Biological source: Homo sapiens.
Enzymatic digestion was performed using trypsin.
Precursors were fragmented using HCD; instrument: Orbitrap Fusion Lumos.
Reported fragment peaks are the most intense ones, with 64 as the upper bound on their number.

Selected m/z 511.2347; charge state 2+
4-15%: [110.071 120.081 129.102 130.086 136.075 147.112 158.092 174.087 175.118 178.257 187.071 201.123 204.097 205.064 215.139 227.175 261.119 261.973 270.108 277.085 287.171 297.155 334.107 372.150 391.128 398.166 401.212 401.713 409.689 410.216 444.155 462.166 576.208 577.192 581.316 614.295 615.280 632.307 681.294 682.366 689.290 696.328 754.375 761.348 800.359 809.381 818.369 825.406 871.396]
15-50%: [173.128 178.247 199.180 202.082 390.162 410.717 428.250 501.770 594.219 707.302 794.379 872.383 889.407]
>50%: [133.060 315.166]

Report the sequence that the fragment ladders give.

Precursor neutral mass is 1020.455 Da (m/z 511.2347, charge state 2+).

Here is the y series, read from the C-terminus and starting from water plus a proton (19.018):
y1 133.060: +114.042 = N
y2 204.097: +71.037 = A
y3 261.119: +57.022 = G
y4 390.162: +129.043 = E
y6 594.219: +204.057 = maybe G + M(+15.99); order not shown
y7 707.302: +113.083 = L/I
MH+ minus the last y ion: 314.16 = maybe K + W; order not shown

b-ion ladder, read starting at the N-terminus, from a single proton (1.007):
b2 202.082: +201.075 = maybe N + S; order not shown
b3 315.166: +113.084 = L/I
b4 428.250: +113.084 = L/I
b6 632.307: +204.057 = maybe G + M(+15.99); order not shown
b7 761.348: +129.041 = E
b8 818.369: +57.021 = G
b9 889.407: +71.038 = A
Going from the last b ion to the whole peptide (MH+ minus water): 114.04 = N

That gives (201.075 Da)LL(204.057 Da)EGAN; these steps do not settle the rest. Read L as L or I.

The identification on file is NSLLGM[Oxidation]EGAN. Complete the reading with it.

NS weighs 201.075, for the gap of 201.075.
GM[Oxidation] weighs 204.057, for the gap of 204.057.
The whole peptide comes to 1020.455 Da, against 1020.455 measured.

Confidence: high, 99%
Ion assignments:
ion	m/z
y1+	133.060
SL-CO internal	173.128
a2+	174.087
y2-NH3+	187.071
LL-CO internal	199.180
SL internal	201.123
b2+	202.082
y2+	204.097
GM[Oxidation] internal	205.064
LL internal	227.175
y3+	261.119
M[Oxidation]E internal	277.085
a3+	287.171
b3-H2O+	297.155
b3+	315.166
GM[Oxidation]E internal	334.107
y4-H2O+	372.150
y4+	390.162
GM[Oxidation]EG internal	391.128
b4+	428.250
y6-H2O+	576.208
y6-NH3+	577.192
y6+	594.219
b6-H2O+	614.295
b6-NH3+	615.280
b6+	632.307
y7-H2O+	689.290
y7+	707.302
b8-CH4SO+	754.375
b7+	761.348
b8-H2O+	800.359
b8+	818.369
b9-CH4SO+	825.406
b9-H2O+	871.396
b9-NH3+	872.383
b9+	889.407